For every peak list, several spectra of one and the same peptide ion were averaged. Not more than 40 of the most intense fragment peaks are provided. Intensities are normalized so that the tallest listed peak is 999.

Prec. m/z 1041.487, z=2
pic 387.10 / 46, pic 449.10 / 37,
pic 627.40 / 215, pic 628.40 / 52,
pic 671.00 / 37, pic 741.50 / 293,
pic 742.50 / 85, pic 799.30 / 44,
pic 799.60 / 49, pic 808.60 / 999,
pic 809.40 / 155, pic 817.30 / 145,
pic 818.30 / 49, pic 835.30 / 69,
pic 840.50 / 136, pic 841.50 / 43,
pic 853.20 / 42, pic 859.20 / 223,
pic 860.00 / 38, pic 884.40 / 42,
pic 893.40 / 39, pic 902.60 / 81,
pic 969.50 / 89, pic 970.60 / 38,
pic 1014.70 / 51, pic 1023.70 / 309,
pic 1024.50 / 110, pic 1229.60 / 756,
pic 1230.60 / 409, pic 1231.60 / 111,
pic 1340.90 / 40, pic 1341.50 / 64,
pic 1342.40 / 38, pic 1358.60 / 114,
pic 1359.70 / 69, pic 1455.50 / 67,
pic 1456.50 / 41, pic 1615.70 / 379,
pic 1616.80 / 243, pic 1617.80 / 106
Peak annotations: 808.60 = y(13)++, 1229.60 = y(10)+, 1230.60 = y(10)+ M+1, 1615.70 = y(13)+, 741.50 = y(6)+, 1616.80 = y(13)+ M+1, 859.20 = y(14)++, 627.40 = y(5)+, 840.50 = y(7)+, 1358.60 = y(11)+, 969.50 = y(8)+, 742.50 = y(6)+ M+1, 902.60 = y(15)++, 835.30 = b(7)-H2O+, 1359.70 = y(11)+ M+1, 1455.50 = b(12)+, 1341.50 = b(11)+, 628.40 = y(5)+ M+1, 799.30 = y(13)-H2O++, 841.50 = y(7)+ M+1, 853.20 = b(7)+, 1456.50 = b(12)+ M+1, 893.40 = y(15)-H2O++, 970.60 = y(8)+ M+1, 1342.40 = b(11)+ M+1, 671.00 = y(11)-H2O++, 449.10 = b(4)-H2O+
Call: MFSTPC(+57.02)EPYEVNPILER
Confidence in the match: secure
PTMs: carbamidomethylation on C6 | Molecular formula: C92H140N22O29S2 | Calculated monoisotopic mass: 2080.9598 Da | From protein: Citrate synthase (gltA, P0ABH7) | Residues the ladder does not order: M1-F2, P5-C6, P8-Y9, P13-R17

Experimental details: The sample was sourced from Escherichia coli. Peptides were fragmented with CID. Fragment masses are of low resolution, good to about 0.5 m/z.